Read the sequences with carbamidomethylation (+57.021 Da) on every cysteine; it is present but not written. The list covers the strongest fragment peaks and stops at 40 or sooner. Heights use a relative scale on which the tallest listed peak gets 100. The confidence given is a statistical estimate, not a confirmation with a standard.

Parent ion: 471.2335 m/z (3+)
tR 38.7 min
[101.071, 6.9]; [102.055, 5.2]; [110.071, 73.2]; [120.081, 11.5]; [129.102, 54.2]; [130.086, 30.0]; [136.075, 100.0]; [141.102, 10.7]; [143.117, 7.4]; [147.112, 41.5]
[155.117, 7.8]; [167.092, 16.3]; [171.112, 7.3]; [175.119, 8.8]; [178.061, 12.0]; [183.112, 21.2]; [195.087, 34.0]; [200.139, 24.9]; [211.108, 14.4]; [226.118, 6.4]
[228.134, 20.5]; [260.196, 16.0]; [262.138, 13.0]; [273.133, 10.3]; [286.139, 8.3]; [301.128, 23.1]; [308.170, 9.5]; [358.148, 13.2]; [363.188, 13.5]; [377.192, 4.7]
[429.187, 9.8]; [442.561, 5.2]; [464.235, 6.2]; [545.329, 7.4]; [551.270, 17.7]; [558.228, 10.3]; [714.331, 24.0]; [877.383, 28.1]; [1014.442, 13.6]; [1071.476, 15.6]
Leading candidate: LNIGHYYSTTDK
Posterior probability: 0.99
Other candidates: none in contention
Mods: none
Theoretical neutral mass: 1410.6779 Da
Precursor error: +0.5 ppm
Intensity explained: 80%
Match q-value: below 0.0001
Protein match: Uncharacterized protein (HMPREF9195_01401, A0AA87TEQ8)
Protein positions: 68-79
Order taken from the database: L1-N2
Explained peaks: 147.11 -> y1, 262.14 -> y2, 363.19 -> y3, 464.24 -> y4, 551.27 -> y5, 714.33 -> y6, 877.38 -> y7, 1014.44 -> y8, 1071.48 -> y9, 228.13 -> b2, 129.10 -> y1-H2O, 130.09 -> y1-NH3, 211.11 -> b2-NH3, 200.14 -> a2, 143.12 -> int(IG-CO), 167.09 -> int(GH-CO), 171.11 -> int(IG), 195.09 -> int(GH), 273.13 -> int(HY-CO), 301.13 -> int(HY), 308.17 -> int(IGH), 358.15 -> int(GHY), 110.07 -> imm. H, 136.08 -> imm. Y

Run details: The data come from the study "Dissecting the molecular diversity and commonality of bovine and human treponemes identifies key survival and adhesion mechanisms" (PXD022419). Recorded for this sample: material: cell pellet. Proteolysis: trypsin. Measured on Q Exactive.